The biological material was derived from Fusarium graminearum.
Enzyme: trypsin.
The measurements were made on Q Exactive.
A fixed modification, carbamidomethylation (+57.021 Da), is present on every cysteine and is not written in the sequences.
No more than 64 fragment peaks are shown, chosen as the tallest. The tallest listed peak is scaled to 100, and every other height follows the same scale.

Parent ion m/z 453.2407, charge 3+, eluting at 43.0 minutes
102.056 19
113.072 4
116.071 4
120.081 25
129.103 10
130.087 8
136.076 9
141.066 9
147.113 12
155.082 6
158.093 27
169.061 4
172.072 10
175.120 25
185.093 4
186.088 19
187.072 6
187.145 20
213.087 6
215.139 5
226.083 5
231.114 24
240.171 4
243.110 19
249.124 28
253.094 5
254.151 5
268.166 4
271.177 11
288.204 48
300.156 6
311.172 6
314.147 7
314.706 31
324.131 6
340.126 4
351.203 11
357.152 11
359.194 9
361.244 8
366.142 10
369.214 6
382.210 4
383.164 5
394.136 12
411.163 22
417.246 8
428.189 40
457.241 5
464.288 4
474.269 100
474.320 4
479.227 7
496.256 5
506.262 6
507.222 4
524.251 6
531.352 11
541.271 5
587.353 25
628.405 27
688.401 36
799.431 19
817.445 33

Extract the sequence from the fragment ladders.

Since the precursor at m/z 453.2407 has charge 3+, its neutral mass is 1356.700 Da.

y ions in order from the C-terminus, measured from water plus a proton (19.018):
y1 175.120: +156.102 = R
y2 288.204: +113.084 = L/I
y3 417.246: +129.042 = E
y4 474.269: +57.023 = G
y5 587.353: +113.084 = L/I
y6 688.401: +101.048 = T
y7 817.445: +129.044 = E
MH+ minus the last y ion: 540.26 = a gap (residues unknown)

Series: b; read from: N-terminus; start: a proton (1.007):
b2 186.088: +185.081 = a gap that may be A + N, or G + Q (this step gives no order)
b3 243.110: +57.022 = G
b4 357.152: +114.042 = N
b5 428.189: +71.037 = A
b6 541.271: +113.082 = L/I

From these steps alone: [185.081 Da]GNALETLGELR. Read L as L or I.

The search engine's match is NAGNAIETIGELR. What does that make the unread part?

185.081: NA, 185.080 by calculation
The whole peptide comes to 1356.700 Da, against 1356.700 measured.

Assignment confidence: secure, 99%
Peak identities: Imm-E = 102.056, a2 = 158.093, b2-NH3 = 169.061, int(GN) = 172.072, y1 = 175.120, b2 = 186.088, int(GE) = 187.072, int(TI-CO) = 187.145, int(TI) = 215.139, b3-NH3 = 226.083, b3 = 243.110, y2-NH3 = 271.177, y2 = 288.204, int(IGE) = 300.156, int(AGNA) = 314.147, b4-NH3 = 340.126, b4 = 357.152, b5-NH3 = 411.163, y3 = 417.246, b5 = 428.189, y4-NH3 = 457.241, y4 = 474.269, b6-NH3 = 524.251, b6 = 541.271, y5 = 587.353, y6 = 688.401, y7-H2O = 799.431, y7 = 817.445